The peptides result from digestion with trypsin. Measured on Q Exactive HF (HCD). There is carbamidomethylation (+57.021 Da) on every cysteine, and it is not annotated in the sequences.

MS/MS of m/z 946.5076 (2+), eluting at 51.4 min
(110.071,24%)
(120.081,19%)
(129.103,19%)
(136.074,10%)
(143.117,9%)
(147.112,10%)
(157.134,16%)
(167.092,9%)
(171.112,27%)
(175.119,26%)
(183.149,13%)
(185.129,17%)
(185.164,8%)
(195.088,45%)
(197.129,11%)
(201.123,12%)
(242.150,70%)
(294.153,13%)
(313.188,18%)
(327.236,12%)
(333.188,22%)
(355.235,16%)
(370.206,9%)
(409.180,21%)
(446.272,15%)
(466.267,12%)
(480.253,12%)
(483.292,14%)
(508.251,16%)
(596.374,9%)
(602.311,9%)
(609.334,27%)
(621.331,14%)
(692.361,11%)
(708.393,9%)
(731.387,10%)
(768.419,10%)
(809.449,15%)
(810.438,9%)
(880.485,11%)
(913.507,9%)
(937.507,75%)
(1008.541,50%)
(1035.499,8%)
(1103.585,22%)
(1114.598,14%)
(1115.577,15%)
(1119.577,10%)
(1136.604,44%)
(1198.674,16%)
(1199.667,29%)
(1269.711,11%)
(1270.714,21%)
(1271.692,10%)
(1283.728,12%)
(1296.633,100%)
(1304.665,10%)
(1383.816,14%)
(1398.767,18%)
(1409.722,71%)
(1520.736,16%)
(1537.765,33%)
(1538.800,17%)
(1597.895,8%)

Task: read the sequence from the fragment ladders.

The precursor ion at m/z 946.5076 carries charge 2+, so its neutral mass is 1891.001 Da.

y ladder, starting at 19.018 for water plus a proton, read from the C-terminus:
y1 175.119: +156.101 = R
y3 333.188: +158.069 = a gap, perhaps A + S, or G + T
y4 446.272: +113.084 = L/I
y5 609.334: +163.062 = Y
y7 809.449: +200.115 = a gap, perhaps L/I + S, or T + V
y8 880.485: +71.036 = A
y9 937.507: +57.022 = G
y10 1008.541: +71.034 = A
y11 1136.604: +128.063 = Q
y12 1296.633: +160.029 = C(+57.02)
y13 1409.722: +113.089 = L/I
y14 1537.765: +128.043 = Q
From the last y ion to the intact peptide (MH+): 354.24 = a stretch that the mass alone does not identify

b ions, from the N-terminus, starting at a proton (1.007):
b2 171.112: +170.105 = a gap, perhaps A + V, or G + L/I
b3 242.150: +71.038 = A
b4 355.235: +113.085 = L/I
b5 483.292: +128.057 = Q
b6 596.374: +113.082 = L/I

Putting the steps together: [170.105]ALQLCQAGA[200.115]YL[158.069]R. This is not a full sequence. Each L may be isoleucine.

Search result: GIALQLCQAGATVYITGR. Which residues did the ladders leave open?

170.105 = GI (calculated 170.106)
200.115 = TV (calculated 200.116)
158.069 = TG (calculated 158.069)
The peptide's calculated mass is 1890.999 Da.

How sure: 0.99
What each peak is: 136.074 (imm Y), 143.117 (a2), 157.134 (int. IA-CO), 171.112 (b2), 175.119 (y1), 185.129 (int. IA), 201.123 (int. TV), 242.150 (b3), 313.188 (int. ALQ), 327.236 (a4), 333.188 (y3), 355.235 (b4), 446.272 (y4), 466.267 (b5-NH3), 483.292 (b5), 596.374 (b6), 609.334 (y5), 809.449 (y7), 880.485 (y8), 937.507 (y9), 1008.541 (y10), 1119.577 (y11-NH3), 1136.604 (y11), 1296.633 (y12), 1409.722 (y13), 1520.736 (y14-NH3), 1537.765 (y14)
Looks chimeric with: GHVDVLAPTVQELAALEK/2 at m/z 945.52, with 147.112 (y1), 195.088 (b2), 294.153 (b3), 409.180 (b4), 508.251 (b5), 621.331 (b6)